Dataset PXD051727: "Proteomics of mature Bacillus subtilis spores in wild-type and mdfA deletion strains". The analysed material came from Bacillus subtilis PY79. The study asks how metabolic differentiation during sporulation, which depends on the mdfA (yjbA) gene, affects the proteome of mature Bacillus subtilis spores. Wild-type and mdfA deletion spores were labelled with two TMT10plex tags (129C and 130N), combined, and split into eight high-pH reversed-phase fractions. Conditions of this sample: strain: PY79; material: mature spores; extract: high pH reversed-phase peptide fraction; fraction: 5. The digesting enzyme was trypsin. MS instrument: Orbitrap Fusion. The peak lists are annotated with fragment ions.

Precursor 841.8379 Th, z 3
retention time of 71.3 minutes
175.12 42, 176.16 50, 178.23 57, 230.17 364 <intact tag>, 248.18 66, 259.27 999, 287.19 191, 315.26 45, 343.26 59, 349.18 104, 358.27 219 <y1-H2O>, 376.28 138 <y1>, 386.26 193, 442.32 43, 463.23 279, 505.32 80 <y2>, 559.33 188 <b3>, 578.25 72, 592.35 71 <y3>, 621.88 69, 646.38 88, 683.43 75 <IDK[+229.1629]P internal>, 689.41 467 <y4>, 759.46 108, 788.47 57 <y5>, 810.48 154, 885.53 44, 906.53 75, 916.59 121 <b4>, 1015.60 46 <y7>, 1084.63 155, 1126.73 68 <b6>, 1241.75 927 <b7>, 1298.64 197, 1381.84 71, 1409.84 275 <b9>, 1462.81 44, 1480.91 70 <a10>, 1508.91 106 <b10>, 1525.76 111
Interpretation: [+229.1629]-TIDK[+229.1629]PLDPAVLNVPSEK[+229.1629]
Assignment confidence: 99%
Monoisotopic mass: 2522.4928 Da
Backbone bonds with an ion: 11 of 16
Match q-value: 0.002
Observed mass: 2522.492 Da
Residues whose order the peaks leave open: T1-D3, P5-L6, P8-A9, L11-N12